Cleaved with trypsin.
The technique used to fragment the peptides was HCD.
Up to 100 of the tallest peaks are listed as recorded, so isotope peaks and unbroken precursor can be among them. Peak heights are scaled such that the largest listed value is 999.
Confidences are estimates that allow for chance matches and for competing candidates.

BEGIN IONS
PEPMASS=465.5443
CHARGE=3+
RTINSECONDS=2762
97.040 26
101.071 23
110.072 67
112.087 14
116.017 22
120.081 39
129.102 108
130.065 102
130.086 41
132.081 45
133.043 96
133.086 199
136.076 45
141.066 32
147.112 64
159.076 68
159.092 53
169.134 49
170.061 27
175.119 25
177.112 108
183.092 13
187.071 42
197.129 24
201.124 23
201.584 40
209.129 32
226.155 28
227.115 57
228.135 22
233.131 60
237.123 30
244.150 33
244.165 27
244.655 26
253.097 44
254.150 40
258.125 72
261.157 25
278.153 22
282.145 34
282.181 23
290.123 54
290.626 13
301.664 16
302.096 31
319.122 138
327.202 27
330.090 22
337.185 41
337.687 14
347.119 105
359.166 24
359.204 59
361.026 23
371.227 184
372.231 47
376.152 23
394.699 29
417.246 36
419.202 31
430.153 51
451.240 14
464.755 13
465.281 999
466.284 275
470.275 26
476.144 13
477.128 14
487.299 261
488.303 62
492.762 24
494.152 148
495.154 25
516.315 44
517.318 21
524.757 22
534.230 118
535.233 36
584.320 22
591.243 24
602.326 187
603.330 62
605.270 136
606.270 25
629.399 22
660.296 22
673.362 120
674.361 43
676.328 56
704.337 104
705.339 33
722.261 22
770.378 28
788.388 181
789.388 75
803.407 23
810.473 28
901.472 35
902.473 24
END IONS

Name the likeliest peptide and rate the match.
C(+57.02)WM(+15.99)IDADSRPK (prob. 0.99)

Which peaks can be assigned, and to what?
112.09 → imm R-NH3
129.10 → y1-H2O
130.09 → y1-NH3
133.04 → a1
147.11 → y1
159.09 → imm W
226.16 → y2-H2O
244.15 → y4 2+
244.17 → y2
301.66 → y5 2+
302.10 → internal-DAD
319.12 → a2
337.19 → y6 2+
337.69 → y6 2+ iso1
347.12 → b2
359.17 → internal-DSR
376.15 → internal-M(+15.99)ID
394.70 → y7 2+
430.15 → b3-CH4SO
451.24 → y8 2+
470.28 → y4-NH3
476.14 → b3-H2O
487.30 → y4
488.30 → y4 iso1
492.76 → y9-CH4SO 2+
494.15 → b3
495.15 → b3 iso1
524.76 → y9 2+
584.32 → y5-H2O
602.33 → y5
603.33 → y5 iso1
673.36 → y6
674.36 → y6 iso1
722.26 → b5
770.38 → y7-H2O
788.39 → y7
789.39 → y7 iso1
901.47 → y8
902.47 → y8 iso1

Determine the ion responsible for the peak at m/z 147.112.
The signal at m/z 147.112 corresponds to y1, namely the last residue (K), charge 1+.

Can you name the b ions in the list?
b2, b3 and b5.

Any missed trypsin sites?
No.